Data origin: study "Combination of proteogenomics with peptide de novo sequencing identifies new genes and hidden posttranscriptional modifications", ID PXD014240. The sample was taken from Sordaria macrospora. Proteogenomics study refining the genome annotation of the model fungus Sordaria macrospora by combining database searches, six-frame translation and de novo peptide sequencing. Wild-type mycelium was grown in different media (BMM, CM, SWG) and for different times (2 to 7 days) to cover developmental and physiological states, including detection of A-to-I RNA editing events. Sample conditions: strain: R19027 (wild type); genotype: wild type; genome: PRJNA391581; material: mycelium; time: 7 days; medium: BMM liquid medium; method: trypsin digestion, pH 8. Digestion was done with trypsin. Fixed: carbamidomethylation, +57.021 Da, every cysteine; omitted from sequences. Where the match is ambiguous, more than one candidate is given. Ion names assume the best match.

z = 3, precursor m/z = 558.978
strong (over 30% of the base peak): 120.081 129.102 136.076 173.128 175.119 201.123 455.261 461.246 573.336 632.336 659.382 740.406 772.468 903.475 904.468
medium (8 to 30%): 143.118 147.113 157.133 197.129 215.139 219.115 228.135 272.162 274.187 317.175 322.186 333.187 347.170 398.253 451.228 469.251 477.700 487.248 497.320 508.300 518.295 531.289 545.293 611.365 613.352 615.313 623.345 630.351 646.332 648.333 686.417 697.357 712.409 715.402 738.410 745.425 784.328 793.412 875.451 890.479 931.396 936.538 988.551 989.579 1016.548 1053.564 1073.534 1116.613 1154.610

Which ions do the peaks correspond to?
175.119 is y1 +R, 333.187 is y3 +GT, 461.246 is y4 +Q, 659.382 is y6 +VV, 772.468 is y7 +L, 398.253 is b4, 497.320 is b5 +V, 611.365 is b6 +N, 740.406 is b7 +E, 903.475 is b8 +Y, 1016.548 is b9 +L, 630.351 is y11-H2O++, 712.409 is a7, 988.551 is a9, 136.076 is imm(Y)

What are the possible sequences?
{"RGLAVNEYLVVQGTR": "90%"}

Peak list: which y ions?
y1, y3, y4, y6 and y7.